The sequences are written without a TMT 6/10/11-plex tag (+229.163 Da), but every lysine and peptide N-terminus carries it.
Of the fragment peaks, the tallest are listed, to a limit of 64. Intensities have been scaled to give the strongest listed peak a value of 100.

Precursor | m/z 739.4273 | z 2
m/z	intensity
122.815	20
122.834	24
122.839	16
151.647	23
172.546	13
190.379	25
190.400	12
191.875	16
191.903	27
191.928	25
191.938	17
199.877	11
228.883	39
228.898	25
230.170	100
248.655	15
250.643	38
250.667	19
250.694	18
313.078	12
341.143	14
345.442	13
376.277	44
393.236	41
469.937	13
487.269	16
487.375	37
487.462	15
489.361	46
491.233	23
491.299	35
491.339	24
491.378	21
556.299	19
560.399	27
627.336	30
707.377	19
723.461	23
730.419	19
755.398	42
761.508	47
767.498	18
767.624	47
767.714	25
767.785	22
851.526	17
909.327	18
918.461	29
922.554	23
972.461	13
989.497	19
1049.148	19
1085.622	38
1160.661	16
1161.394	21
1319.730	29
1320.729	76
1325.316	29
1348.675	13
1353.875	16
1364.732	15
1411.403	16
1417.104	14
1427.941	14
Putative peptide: YYAQYALK, probability 0.99
Modified residues: only the fixed ones
Elemental formula: C66[13C]8H110N12[15N]2O17
Theoretical neutral mass: 1476.8382 Da
Error: +1.2 ppm
Matched intensity: 33%
Bonds covered: 7 of 7
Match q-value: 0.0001
Precursor neutral mass: 1476.840 Da
Identified fragments:
* 376.277 = y1
* 489.361 = y2
* 560.399 = y3
* 723.461 = y4
* 851.526 = y5
* 922.554 = y6
* 1085.622 = y7
* 393.236 = b1
* 556.299 = b2
* 627.336 = b3
* 755.398 = b4
* 918.461 = b5
* 989.497 = b6
* 972.461 = b6-NH3
* 730.419 = prec-H2O 2+
* 230.170 = intact tag

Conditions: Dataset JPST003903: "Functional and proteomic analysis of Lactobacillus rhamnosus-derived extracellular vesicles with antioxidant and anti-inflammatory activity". Organism of origin: Lacticaseibacillus rhamnosus. The sample: strain: BS-Pro-8 (KCTC 15876BP); material: bacterial vesicles (extracellular vesicles and cell-derived vesicles, pooled); method: TMT 6-plex, nano-LC C18, Orbitrap Exploris 480; tmt channels: extracellular vesicles and cell-derived vesicles. Digest: trypsin. Fragmentation: HCD.